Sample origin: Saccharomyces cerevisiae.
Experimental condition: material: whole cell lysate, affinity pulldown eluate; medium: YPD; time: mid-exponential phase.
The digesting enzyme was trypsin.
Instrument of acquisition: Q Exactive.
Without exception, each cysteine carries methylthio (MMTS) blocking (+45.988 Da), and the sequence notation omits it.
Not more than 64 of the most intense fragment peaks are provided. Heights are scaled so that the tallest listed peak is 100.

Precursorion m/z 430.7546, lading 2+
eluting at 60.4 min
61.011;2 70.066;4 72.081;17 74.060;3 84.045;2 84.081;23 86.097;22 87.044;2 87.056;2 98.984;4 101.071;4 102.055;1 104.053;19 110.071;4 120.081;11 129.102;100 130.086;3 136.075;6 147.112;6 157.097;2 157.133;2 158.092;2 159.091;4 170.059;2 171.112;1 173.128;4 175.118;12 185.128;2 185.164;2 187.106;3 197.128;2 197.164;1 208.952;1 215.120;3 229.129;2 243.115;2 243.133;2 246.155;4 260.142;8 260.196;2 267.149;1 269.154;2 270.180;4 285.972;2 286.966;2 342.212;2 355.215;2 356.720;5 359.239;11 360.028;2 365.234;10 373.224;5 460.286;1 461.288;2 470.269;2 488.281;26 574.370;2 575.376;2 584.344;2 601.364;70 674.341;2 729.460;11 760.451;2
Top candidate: MKLELAR (confidence 99%)
Chemical formula: C37H69N11O10S
Theoretical neutral mass: 859.4950 Da
Share of listed intensity explained: 53%
Protein: [NU+] prion formation protein 1 (NEW1, Q08972)
Neutral mass: 859.495 Da
Order not fixed by the main ion series: none
Assignments:
- imm E-H2O, 84.05
- imm K-NH3, 84.08
- imm L/I, 86.10
- imm E, 102.06
- imm M, 104.05
- LA-CO internal, 157.13
- y1-NH3, 158.09
- y1, 175.12
- LA internal, 185.13
- y2-NH3, 229.13
- b2-NH3, 243.12
- LE internal, 243.13
- y2, 246.16
- b2, 260.14
- y3-NH3, 342.21
- b3-H2O, 355.22
- y6-NH3++, 356.72
- y3, 359.24
- y6++, 365.23
- b3, 373.22
- y4-H2O, 470.27
- y4, 488.28
- y5-NH3, 584.34
- y5, 601.36
- y6, 729.46